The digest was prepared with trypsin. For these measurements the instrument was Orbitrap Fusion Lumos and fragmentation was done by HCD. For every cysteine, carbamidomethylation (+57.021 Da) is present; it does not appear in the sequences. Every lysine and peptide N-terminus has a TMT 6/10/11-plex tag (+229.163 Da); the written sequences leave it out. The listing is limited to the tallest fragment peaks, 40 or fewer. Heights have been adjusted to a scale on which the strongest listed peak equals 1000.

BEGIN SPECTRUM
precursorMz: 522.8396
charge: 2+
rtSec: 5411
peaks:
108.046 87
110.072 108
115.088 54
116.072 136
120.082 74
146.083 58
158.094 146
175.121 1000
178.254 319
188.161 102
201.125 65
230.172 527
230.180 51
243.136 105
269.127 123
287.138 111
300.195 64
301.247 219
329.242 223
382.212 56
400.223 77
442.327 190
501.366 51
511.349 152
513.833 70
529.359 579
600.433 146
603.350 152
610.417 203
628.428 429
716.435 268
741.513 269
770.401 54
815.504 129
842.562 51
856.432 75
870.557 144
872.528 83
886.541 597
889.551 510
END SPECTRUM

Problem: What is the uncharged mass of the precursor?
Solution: Multiplying (m/z − 1.00728) by 2 gives a neutral mass of 1043.665 Da.

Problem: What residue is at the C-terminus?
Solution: Arginine (R)

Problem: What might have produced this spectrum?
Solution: VLSVLER (near certain, 98%)

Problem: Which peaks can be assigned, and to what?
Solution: y1 = 175.121 | y5 = 603.350 | y6 = 716.435 | b1 = 329.242 | b2 = 442.327 | b3 = 529.359 | b4 = 628.428 | b5 = 741.513 | b6 = 870.557 | y1-NH3 = 158.094 | y2-NH3 = 287.138 | y3-NH3 = 400.223 | b3-H2O = 511.349 | b4-H2O = 610.417 | a1 = 301.247 | a3 = 501.366 | a4 = 600.433 | a6 = 842.562 | prec-H2O 2+ = 513.833 | internal LS = 201.125 | internal LE = 243.136 | internal LSV = 300.195 | cleaved tag = 230.172